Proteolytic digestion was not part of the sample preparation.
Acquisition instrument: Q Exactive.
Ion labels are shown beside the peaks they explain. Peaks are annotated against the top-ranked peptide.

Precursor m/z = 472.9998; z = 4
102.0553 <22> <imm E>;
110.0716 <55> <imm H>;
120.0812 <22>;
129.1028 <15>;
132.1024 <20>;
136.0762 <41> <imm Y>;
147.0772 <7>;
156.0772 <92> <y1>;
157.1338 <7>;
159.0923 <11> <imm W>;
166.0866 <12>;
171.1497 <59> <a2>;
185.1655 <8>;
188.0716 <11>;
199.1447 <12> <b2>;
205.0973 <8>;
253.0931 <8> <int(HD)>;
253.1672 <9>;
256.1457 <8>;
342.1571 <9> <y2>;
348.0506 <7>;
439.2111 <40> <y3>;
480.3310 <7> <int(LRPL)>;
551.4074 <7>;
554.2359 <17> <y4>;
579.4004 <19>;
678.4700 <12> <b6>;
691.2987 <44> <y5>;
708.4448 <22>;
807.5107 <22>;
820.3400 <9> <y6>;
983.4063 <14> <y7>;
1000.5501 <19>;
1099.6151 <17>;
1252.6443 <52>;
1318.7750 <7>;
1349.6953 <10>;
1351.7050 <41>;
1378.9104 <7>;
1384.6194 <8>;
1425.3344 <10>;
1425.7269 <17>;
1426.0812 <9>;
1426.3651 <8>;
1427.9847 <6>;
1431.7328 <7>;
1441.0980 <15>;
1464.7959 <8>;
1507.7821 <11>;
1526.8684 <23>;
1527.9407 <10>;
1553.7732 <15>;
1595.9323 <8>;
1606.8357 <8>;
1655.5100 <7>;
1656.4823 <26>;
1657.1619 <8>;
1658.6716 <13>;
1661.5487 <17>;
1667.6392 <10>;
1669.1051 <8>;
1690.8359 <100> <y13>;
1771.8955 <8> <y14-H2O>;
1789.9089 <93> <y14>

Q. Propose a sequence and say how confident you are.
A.
* VVLRPLVEYEHDPWH (prob. 0.98)

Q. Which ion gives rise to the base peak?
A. m/z 1690.8359 is labelled y13, which refers to the last 13 residues (LRPLVEYEHDPWH), charge 1+.